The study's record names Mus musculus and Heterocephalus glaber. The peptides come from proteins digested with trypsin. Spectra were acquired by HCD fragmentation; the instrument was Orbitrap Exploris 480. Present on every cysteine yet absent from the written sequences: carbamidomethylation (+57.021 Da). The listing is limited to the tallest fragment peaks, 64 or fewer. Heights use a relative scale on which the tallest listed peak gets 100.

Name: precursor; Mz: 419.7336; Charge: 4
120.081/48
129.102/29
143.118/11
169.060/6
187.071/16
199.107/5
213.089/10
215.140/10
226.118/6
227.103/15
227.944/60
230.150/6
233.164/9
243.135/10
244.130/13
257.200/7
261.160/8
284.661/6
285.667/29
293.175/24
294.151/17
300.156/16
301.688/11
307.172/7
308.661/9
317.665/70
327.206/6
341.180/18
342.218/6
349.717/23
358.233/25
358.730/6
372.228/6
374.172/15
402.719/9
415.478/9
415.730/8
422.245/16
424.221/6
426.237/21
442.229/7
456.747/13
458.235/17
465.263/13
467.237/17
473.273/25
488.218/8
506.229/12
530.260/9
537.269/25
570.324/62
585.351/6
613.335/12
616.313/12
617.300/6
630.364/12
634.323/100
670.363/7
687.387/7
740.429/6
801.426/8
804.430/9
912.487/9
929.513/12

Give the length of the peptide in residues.
It has 14 residues.

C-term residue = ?
Lysine (K)

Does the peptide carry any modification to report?
Yes: oxidation on M13.

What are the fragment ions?
immonium F at 120.081, b(2)^2+ at 129.102, int. EG-H2O at 169.060, int. EG at 187.071, int. PE-CO at 199.107, int. PD at 213.089, int. LE-CO at 215.140, int. PE at 227.103, y(2)-CH4SO at 230.150, int. FL-CO at 233.164, int. LE at 243.135, int. DK at 244.130, b(2) at 257.200, int. FL at 261.160, y(5)-CH4SO^2+ at 285.667, y(2) at 294.151, int. LEG at 300.156, b(5)-NH3^2+ at 307.172, y(5)-H2O^2+ at 308.661, y(5)^2+ at 317.665, int. PDK at 341.180, b(6)^2+ at 372.228, int. PEF at 374.172, y(7)^2+ at 402.719, precursor-NH3^4+ at 415.478, precursor-NH3^4+ M+1 at 415.730, y(3) at 422.245, b(8)-NH3^2+ at 456.747, y(8)-H2O^2+ at 458.235, b(8)^2+ at 465.263, y(8)^2+ at 467.237, y(4)-CH4SO at 473.273, int. PDKM(+15.99) at 488.218, y(4) at 537.269, b(10)^2+ at 570.324, b(5)-NH3 at 613.335, y(5)-H2O at 616.313, y(5)-NH3 at 617.300, b(5) at 630.364, y(5) at 634.323, y(7)-CH4SO at 740.429, y(7) at 804.430, b(8)-NH3 at 912.487, b(8) at 929.513

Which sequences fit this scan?
KKPEFLEGLPDKM(+15.99)K (99%)

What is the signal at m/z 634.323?
m/z 634.323, ion y(5), the last 5 residues (PDKMK), charge 1+.